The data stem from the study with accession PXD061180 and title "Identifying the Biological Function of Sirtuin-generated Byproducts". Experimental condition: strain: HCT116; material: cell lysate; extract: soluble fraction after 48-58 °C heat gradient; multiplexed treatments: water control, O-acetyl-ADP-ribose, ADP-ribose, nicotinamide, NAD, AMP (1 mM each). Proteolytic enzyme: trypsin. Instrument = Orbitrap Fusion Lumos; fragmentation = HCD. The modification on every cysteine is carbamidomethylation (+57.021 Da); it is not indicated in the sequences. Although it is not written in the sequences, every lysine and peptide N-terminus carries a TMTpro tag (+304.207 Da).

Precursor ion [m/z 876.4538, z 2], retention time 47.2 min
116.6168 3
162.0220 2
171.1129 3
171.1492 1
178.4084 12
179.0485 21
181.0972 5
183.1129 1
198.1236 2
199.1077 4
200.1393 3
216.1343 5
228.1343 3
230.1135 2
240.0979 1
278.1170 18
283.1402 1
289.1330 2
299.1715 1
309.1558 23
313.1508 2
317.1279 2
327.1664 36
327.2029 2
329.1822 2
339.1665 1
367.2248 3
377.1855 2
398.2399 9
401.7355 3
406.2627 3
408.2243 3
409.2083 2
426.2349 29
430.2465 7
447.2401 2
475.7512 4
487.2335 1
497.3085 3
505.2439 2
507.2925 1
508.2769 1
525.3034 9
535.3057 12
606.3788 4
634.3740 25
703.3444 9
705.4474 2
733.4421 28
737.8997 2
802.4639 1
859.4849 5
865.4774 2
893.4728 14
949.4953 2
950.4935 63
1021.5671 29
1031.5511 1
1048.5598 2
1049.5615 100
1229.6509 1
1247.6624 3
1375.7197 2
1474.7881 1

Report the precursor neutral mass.
A neutral mass of 1750.893 Da follows from (m/z − 1.00728) × 2.

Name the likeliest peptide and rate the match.
TEVVCGVPTQVVC
Est. probability: 99%
Runners-up: none in contention

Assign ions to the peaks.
[(171.1129, "int PT-CO"), (179.0485, "y1"), (181.0972, "int PT-H2O"), (199.1077, "int PT"), (200.1393, "int QV-CO"), (228.1343, "int QV"), (230.1135, "int TQ"), (278.1170, "y2"), (309.1558, "int PTQ-H2O"), (317.1279, "int VCG"), (327.1664, "int PTQ"), (327.2029, "int QVV"), (329.1822, "int TQV"), (377.1855, "y3"), (406.2627, "b1"), (426.2349, "int VPTQ"), (487.2335, "y4-H2O"), (505.2439, "y4"), (525.3034, "int PTQVV"), (535.3057, "b2"), (606.3788, "a3"), (634.3740, "b3"), (703.3444, "y6"), (705.4474, "a4"), (733.4421, "b4"), (865.4774, "a5"), (893.4728, "b5"), (950.4935, "b6"), (1021.5671, "a7"), (1031.5511, "b7-H2O"), (1049.5615, "b7"), (1229.6509, "b9-H2O"), (1247.6624, "b9"), (1375.7197, "b10"), (1474.7881, "b11")]

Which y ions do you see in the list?
y1, y2, y3, y4 and y6.

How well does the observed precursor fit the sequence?
The error is +0.7 ppm relative to the theoretical m/z of 876.4532.